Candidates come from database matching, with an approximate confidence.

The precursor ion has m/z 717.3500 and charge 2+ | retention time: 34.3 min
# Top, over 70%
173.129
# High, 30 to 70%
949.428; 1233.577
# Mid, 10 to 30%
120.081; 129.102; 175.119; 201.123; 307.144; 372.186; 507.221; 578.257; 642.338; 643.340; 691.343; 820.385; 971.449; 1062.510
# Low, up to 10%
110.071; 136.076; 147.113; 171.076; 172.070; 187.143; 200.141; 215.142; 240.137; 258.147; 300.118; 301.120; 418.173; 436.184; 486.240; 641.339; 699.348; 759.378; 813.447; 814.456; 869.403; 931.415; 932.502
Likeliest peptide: TVGNIEELAAEC(cam)K
How sure: 0.99
Lower-ranked matches: none close
Formula: C59H100N16O23S
Precursor mass error: -0.9 ppm
Matched intensity: 70%
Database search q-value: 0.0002
Protein match: Dehydrogenase/reductase SDR family member 11 (DHRS11, Q3ZBV9)
Taxon: Bos taurus
Measured neutral mass: 1432.685 Da
Residues whose order the peaks leave open: T1-V2
Fragment annotation: 129.102 (y1-H2O); 147.113 (y1); 172.070 (int. GN); 173.129 (a2); 201.123 (b2); 240.137 (b3-H2O); 258.147 (b3); 307.144 (y2); 372.186 (b4); 418.173 (y3-H2O); 436.184 (y3); 507.221 (y4); 578.257 (y5); 691.343 (y6); 820.385 (y7); 931.415 (y8-H2O); 949.428 (y8); 1062.510 (y9); 1233.577 (y11)

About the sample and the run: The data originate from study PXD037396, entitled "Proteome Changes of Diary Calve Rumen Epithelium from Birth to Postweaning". Organism of origin: Bos taurus. The sample: strain: Holstein; material: rumen epithelium. Protease for the digest: trypsin. These are HCD spectra acquired on Q Exactive HF.